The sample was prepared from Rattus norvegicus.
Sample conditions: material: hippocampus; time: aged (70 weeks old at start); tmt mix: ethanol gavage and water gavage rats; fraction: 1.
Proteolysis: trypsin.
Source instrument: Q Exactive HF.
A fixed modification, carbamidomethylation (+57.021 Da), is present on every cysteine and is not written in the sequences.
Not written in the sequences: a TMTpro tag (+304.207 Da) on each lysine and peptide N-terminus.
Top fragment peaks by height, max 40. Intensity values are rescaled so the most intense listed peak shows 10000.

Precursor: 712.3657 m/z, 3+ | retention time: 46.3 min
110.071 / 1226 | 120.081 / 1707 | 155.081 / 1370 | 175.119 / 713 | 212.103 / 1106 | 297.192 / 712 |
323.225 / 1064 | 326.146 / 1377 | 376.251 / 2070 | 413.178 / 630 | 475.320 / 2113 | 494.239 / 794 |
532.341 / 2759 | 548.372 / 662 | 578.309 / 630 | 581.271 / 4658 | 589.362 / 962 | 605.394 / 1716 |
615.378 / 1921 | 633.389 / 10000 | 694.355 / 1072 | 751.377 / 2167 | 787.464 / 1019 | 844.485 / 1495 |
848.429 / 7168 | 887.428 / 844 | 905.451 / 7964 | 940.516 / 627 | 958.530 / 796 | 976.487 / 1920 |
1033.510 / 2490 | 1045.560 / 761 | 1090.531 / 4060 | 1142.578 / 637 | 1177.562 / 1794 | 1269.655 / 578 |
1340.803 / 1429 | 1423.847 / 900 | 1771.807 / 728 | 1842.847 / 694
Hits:
1. AVGTPGGNSGGAGPGISTMSR | firm
Chemical formula: C81[13C]7H148N26[15N]2O31S; Error: -0.4 ppm; Cleavages seen: 17 of 20; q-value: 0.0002
Interpreted peaks:
633.389  b4
905.451  y9
848.429  y8
581.271  y5
1090.531  y12
532.341  b3
1033.510  y11
751.377  y7
475.320  b2
376.251  b1
615.378  b4-H2O
976.487  y10
1177.562  y13
605.394  a4
844.485  b7
326.146  internal-PGGN
155.081  internal-PG
212.103  internal-PGG
694.355  y6
787.464  b6
958.530  b8
494.239  y4
1045.560  b9
175.119  y1
1142.578  b11-NH3
413.178  internal-PGGNS
940.516  b8-H2O
1269.655  b13-H2O